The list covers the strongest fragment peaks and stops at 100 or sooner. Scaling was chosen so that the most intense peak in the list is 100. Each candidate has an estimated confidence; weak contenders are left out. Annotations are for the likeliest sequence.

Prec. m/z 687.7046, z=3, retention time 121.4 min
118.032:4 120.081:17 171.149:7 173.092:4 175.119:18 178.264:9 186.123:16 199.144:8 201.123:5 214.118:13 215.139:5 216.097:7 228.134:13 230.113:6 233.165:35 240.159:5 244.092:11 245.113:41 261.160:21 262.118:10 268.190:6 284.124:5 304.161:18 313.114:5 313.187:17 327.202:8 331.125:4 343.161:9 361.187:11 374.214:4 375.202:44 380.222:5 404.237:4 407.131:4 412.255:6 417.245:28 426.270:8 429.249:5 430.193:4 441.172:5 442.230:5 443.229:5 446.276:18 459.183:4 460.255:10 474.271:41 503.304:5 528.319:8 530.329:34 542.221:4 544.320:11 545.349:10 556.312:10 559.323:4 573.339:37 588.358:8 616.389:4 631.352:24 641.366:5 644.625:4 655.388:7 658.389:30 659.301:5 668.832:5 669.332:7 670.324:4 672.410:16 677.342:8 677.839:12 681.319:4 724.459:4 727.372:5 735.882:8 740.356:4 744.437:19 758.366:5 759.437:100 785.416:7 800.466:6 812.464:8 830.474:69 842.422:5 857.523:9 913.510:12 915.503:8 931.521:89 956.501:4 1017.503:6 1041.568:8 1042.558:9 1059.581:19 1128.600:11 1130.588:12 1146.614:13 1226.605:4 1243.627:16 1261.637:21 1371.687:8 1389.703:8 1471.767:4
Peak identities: 759.437 -> y6 | 931.521 -> y8 | 830.474 -> y7 | 375.202 -> b3 | 474.271 -> b4 | 573.339 -> b5 | 233.165 -> a2 | 530.329 -> y4 | 658.389 -> y5 | 417.245 -> y3 | 261.160 -> b2 | 1261.637 -> y11 | 1059.581 -> y9 | 175.119 -> y1 | 446.276 -> a4 | 304.161 -> y2 | 120.081 -> immonium F | 313.187 -> int(NVV) | 672.410 -> b6 | 1243.627 -> y11-H2O | 186.123 -> int(NV-CO) | 228.134 -> int(VQ) | 214.118 -> int(NV) | 1146.614 -> y10 | 913.510 -> y8-H2O | 1130.588 -> b10 | 361.187 -> int(FNV) | 1128.600 -> y10-H2O | 244.092 -> int(QD) | 262.118 -> int(FN) | 556.312 -> b5-NH3 | 545.349 -> a5 | 460.255 -> int(FNVV) | 1042.558 -> y9-NH3 | 343.161 -> int(VQD) | 327.202 -> int(VVQ) | 426.270 -> int(VVVQ) | 1371.687 -> y12-H2O | 812.464 -> y7-H2O | 1041.568 -> y9-H2O | 735.882 -> y13-H2O++ | 199.144 -> int(VV) | 1389.703 -> y12 | 171.149 -> int(VV-CO) | 655.388 -> b6-NH3 | 785.416 -> y14-H2O++ | 216.097 -> int(SQ) | 800.466 -> b7 | 412.255 -> int(NVVV) | 230.113 -> int(QT) | 313.114 -> int(QDS-H2O) | 442.230 -> int(VVQD) | 641.366 -> y5-NH3 | 380.222 -> y6++ | 331.125 -> int(QDS) | 430.193 -> int(VQDS) | 173.092 -> int(TA) | 459.183 -> int(QDSQ)
Plausible peptides: {"LFNVVVQDSQTATQLLER": "99%"}
Theoretical neutral mass: 2060.0902 Da | Mass error: +0.8 ppm | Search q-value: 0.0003 | From protein: Structural maintenance of chromosomes protein 2 (SMC2, P38989) | Location: 552-569 | Precursor neutral mass: 2060.092 Da | Residues whose order the peaks leave open: L1-F2

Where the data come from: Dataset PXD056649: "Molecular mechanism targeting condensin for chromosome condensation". Organism(s): Saccharomyces cerevisiae. The sample: material: recombinant full-length Sgo1 with condensin holo-complex; treatment: BS3 crosslinking; extract: gel band, GluC then trypsin digest. Protein digestion was performed with trypsin. Acquisition was done on Orbitrap Fusion Lumos.